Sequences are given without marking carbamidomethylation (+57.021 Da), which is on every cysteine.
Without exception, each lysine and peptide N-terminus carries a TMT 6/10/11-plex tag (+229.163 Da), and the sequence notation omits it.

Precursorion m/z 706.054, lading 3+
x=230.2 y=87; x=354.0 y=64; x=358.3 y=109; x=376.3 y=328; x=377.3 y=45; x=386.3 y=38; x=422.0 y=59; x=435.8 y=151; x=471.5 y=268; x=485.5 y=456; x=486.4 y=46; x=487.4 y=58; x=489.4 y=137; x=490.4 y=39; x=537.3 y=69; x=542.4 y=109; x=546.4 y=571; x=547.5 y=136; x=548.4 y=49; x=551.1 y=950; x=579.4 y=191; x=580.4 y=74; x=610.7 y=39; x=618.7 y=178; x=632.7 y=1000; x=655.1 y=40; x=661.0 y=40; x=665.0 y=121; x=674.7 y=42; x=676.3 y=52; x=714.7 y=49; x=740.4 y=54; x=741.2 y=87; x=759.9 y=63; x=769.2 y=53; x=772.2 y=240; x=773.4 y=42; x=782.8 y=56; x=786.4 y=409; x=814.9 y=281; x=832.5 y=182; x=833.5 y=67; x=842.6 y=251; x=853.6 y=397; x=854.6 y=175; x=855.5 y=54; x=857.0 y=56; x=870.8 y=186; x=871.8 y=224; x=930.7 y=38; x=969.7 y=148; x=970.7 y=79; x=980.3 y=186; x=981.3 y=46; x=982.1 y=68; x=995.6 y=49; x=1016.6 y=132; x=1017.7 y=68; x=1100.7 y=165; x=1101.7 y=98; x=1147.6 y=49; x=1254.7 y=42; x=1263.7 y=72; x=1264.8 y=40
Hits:
#1 RLENGAVMYFCGLK | very strong, 99%
Molecular formula: C89[13C]8H156N22[15N]2O24S2 | Theoretical neutral mass: 2115.1375 Da | From protein: ferredoxin--NADP(+) reductase (PECAL_5P09640, A0A8J2ST07) | Residues: 319-332 | Organism: Pelagomonas calceolata | Observed mass: 2115.140 Da | Order taken from the database: L2-A6, F10-C11
Peak assignments:
a1 or y1-H2O 358.3
y1 376.3
y1+i 377.3
b1 386.3
b6^2 435.8
a2 or y2-H2O 471.5
b7^2 485.5
y2 489.4
y2+i 490.4
y3 546.4
y3+i 547.5
b8^2 551.1
b9^2 632.7
b12^2 814.9
a6 842.6
y5 853.6
y5+i 854.6
y13-H2O^2 857.0
b7 969.7
b7+i 970.7
y6 1016.6
y6+i 1017.7
b8 1100.7
b8+i 1101.7
y7 1147.6
b9 1263.7
b9+i 1264.8

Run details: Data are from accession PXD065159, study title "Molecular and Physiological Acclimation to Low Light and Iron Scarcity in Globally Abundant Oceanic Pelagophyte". Sampled organism(s): Pelagomonas calceolata. Recorded for this sample: strain: CCMP1756; material: cells; medium: Aquil synthetic seawater; mixed conditions: iron replete, deplete and resupply at high and low light, day and night, plus pooled reference; fraction: 9. Cleavage enzyme: trypsin. Fragmentation was carried out by CID, with LTQ Orbitrap Velos as the instrument. Fragment tolerance: 0.5 m/z.